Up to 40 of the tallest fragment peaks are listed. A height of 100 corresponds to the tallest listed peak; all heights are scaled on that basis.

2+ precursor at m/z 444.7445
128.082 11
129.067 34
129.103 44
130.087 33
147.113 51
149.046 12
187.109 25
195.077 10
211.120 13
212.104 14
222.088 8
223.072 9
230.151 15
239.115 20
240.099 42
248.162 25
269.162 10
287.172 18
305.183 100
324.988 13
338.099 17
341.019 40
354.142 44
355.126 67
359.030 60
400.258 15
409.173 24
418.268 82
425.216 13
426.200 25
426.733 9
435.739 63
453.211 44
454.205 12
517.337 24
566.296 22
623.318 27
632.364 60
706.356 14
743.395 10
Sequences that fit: {"QQDVLGTK": "confident"}
Modifications: none; Calculated monoisotopic mass: 887.4712 Da; Mass error: +3.6 ppm; Share of listed intensity explained: 68%; Protein's organism: Homo sapiens; Neutral mass: 887.474 Da
Explained peaks:
128.082 11 = ?
129.067 34 = ?
129.103 44 = y1-H2O
130.087 33 = y1-NH3
147.113 51 = y1
149.046 12 = ?
187.109 25 = ?
195.077 10 = ?
211.120 13 = ?
212.104 14 = ?
222.088 8 = ?
223.072 9 = ?
230.151 15 = y2-H2O
239.115 20 = b2-H2O
240.099 42 = b2-NH3
248.162 25 = y2
269.162 10 = ?
287.172 18 = y3-H2O
305.183 100 = y3
324.988 13 = ?
338.099 17 = ?
341.019 40 = ?
354.142 44 = b3-H2O
355.126 67 = b3-NH3
359.030 60 = ?
400.258 15 = y4-H2O
409.173 24 = ?
418.268 82 = y4
425.216 13 = ?
426.200 25 = ?
426.733 9 = ?
435.739 63 = precursor-H2O^2+
453.211 44 = b4-H2O
454.205 12 = ?
517.337 24 = y5
566.296 22 = b5-H2O
623.318 27 = b6-H2O
632.364 60 = y6
706.356 14 = ?
743.395 10 = y7-NH3

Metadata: The sample material stems from Homo sapiens. Fragmentation = HCD.